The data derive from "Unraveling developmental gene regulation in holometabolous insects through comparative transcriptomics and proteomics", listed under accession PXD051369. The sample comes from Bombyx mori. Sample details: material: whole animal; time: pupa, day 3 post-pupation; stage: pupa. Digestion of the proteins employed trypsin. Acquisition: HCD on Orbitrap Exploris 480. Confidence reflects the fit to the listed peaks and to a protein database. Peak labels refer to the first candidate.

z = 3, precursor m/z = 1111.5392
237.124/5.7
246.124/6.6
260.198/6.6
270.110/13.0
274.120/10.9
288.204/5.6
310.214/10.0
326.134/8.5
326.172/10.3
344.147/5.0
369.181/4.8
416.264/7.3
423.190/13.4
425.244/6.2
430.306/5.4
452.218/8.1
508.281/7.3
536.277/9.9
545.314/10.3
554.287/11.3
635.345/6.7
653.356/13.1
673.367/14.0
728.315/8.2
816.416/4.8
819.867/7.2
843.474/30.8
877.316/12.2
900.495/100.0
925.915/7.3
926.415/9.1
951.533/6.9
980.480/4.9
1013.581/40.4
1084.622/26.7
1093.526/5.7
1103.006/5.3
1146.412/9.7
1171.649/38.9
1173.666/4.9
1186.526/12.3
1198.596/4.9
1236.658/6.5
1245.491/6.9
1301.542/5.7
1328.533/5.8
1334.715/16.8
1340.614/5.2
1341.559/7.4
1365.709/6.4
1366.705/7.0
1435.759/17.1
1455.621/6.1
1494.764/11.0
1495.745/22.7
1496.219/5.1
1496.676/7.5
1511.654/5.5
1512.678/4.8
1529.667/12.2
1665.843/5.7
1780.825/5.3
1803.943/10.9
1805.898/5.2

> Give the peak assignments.
y8 at 900.495; y9 at 1013.581; y11 at 1171.649; y7 at 843.474; y10 at 1084.622; y13 at 1435.759; y12 at 1334.715; y5 at 673.367; b4-H2O at 423.190; b6 at 653.356; internal-DPG at 270.110; b13 at 1529.667; b5 at 554.287; y17 at 1803.943; y4 at 545.314; internal-DPL at 326.172; internal-PLV at 310.214; b5-H2O at 536.277; b3-H2O at 326.134; y3 at 416.264; b6-H2O at 635.345; internal-VDPL at 425.244; y2 at 288.204; b13-H2O at 1511.654; y24^2 at 1340.614; b3 at 344.147; internal-PGDV at 369.181; b7 at 816.416

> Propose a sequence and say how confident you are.
EVDPLVYNMSHEDPGDVTYSAIGGLQEQIR
Confidence in the match: 90%